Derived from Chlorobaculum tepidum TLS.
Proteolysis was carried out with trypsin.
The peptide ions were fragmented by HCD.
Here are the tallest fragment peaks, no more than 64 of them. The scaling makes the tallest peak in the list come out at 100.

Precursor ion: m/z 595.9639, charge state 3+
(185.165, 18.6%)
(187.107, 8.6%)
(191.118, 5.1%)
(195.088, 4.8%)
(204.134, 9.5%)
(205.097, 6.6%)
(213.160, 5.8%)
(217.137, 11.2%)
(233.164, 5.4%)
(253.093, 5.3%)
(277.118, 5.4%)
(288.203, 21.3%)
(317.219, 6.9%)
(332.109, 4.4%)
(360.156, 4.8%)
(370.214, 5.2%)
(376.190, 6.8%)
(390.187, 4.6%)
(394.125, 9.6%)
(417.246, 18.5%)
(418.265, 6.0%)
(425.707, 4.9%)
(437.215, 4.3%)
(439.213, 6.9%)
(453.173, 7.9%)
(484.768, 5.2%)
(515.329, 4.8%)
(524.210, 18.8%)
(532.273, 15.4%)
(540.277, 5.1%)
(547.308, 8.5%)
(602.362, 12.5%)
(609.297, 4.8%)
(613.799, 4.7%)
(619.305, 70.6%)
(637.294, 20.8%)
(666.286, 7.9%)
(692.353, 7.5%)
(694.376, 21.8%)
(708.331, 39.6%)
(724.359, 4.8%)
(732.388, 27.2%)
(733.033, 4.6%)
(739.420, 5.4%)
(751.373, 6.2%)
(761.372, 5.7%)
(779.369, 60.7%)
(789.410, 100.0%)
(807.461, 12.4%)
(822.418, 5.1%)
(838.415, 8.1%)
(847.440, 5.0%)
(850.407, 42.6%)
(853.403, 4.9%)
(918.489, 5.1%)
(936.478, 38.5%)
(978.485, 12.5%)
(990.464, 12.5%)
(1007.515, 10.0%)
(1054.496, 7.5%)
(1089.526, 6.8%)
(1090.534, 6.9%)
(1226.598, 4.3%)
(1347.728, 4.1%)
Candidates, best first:
1. AEHDALAAAFGLSDELR	very strong, 99%
Modifications: none | Precursor mass error: +0.3 ppm | Cleavages seen: 12 of 16 | Protein's organism: Chlorobaculum tepidum
Fragment ions: y2 288.203 | y3 417.246 | y4 532.273 | y5 619.305 | y6 732.388 | y7 789.410 | y8 936.478 | y9 1007.515 | b4 453.173 | b5 524.210 | b6 637.294 | b7 708.331 | b8 779.369 | b8++ 390.187 | b9 850.407 | b9++ 425.707 | b11 1054.496 | a6 609.297 | a8 751.373 | FG internal 205.097 | HD internal 253.093 | SDE internal 332.109 | HDAL internal 437.215
Further peaks fit a co-eluting peptide: MLGHPGVSAQLFETLGK [z=3] - y2 204.134 | y3 317.219 | y4 418.265 | b4 439.213 | y5 547.308 | b7 692.353 | y6 694.376 | y7 807.461 | b10 978.485